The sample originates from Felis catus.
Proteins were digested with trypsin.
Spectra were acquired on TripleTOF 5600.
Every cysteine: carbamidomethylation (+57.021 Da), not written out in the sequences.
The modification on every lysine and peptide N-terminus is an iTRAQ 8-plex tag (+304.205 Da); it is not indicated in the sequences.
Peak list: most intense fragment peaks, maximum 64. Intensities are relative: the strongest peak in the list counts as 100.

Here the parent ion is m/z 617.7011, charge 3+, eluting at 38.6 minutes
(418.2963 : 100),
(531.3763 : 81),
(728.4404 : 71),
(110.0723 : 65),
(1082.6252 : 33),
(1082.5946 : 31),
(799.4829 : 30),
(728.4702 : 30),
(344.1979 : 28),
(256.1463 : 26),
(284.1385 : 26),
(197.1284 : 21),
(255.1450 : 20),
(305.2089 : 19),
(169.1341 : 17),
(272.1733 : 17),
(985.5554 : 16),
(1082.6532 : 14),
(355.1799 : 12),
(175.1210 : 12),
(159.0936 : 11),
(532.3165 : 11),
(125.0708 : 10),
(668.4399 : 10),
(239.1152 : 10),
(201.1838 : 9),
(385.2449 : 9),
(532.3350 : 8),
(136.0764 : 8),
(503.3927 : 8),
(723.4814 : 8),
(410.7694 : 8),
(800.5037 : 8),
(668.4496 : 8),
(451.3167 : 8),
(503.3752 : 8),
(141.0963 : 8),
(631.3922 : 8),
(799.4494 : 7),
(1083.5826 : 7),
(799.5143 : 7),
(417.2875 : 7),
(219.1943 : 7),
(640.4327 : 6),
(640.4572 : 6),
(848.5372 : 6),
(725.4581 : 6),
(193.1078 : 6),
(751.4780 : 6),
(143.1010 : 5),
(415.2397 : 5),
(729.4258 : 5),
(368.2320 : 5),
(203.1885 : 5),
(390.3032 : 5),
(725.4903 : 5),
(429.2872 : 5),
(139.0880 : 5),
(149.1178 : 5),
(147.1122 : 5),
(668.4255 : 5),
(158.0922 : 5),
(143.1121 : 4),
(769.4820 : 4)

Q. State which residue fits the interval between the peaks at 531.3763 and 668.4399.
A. The spacing of 137.0636 matches histidine (H), whose residue mass is 137.0589.

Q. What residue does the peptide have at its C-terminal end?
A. The residue is arginine (R).

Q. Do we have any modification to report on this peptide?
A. The answer is no.

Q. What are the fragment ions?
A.
175.1210 → y1
272.1733 → y2
532.3165 → y4
631.3922 → y5
728.4404 → y6
799.4829 → y7
985.5554 → y8
1082.6252 → y9
418.2963 → b1
531.3763 → b2
668.4399 → b3
769.4820 → b4
385.2449 → b4^2
158.0922 → y1-NH3
255.1450 → y2-NH3
368.2320 → y3-NH3
751.4780 → b4-H2O
848.5372 → b5-H2O
390.3032 → a1
503.3927 → a2
640.4327 → a3
169.1341 → int PV-CO
197.1284 → int PV
239.1152 → int HT
256.1463 → int PW-CO
284.1385 → int PW
344.1979 → int PVF
110.0723 → imm(H)
159.0936 → imm(W)

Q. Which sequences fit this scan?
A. LLHTPWAPVFLPR (prob. 99%)